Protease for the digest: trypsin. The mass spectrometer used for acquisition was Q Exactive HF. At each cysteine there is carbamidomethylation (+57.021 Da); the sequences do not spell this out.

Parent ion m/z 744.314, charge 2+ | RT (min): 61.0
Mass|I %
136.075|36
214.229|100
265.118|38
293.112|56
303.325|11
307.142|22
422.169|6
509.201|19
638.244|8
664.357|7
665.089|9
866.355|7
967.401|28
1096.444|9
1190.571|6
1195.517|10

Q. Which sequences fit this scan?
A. YEVETDIESDCK
Assignment confidence: confident

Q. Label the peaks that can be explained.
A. 136.08 imm Y, 265.12 a(2)+, 293.11 b(2)+, 307.14 y(2)+, 422.17 y(3)+, 509.20 y(4)+, 638.24 y(5)+, 866.36 y(7)+, 967.40 y(8)+, 1096.44 y(9)+, 1195.52 y(10)+

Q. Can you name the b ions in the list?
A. b2.

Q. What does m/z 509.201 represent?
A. The peak at m/z 509.201 is y(4)+: the last 4 residues (SDCK), charge 1+.